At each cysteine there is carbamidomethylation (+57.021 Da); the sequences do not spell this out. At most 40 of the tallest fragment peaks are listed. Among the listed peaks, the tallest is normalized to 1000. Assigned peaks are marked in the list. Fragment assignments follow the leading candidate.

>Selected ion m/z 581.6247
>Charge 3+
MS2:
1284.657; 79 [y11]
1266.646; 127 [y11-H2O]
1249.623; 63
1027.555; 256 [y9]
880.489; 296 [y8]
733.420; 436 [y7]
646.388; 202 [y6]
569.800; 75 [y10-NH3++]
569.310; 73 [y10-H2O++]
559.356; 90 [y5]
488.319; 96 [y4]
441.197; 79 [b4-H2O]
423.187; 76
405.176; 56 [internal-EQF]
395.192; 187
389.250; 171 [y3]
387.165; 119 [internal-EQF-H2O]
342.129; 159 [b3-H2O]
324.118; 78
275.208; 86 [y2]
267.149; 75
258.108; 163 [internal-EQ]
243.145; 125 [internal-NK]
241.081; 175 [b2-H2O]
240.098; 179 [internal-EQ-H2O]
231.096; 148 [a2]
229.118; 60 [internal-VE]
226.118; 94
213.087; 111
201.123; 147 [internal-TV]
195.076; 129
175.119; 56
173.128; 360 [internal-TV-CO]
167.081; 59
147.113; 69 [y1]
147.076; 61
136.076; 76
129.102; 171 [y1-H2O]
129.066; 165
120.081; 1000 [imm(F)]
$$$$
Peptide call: EETVEQFFSSAVNKK - 99%
Modified residues: none; Mass error: -0.0 ppm; Matched intensity: 80%; Cleavages seen: 10 of 14; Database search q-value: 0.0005; Precursor neutral mass: 1741.852 Da

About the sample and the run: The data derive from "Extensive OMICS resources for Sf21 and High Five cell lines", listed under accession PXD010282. Species listed for the study: Spodoptera frugiperda and Trichoplusia ni. Conditions of this sample: strain: Sf21; material: cells; extract: tryptic peptides, high pH reversed-phase prefractionated; method: MaxQuant Andromeda peak list, HCD FTMS. Cleaved with trypsin. Charge deconvolution was applied to those fragments whose charge was readable.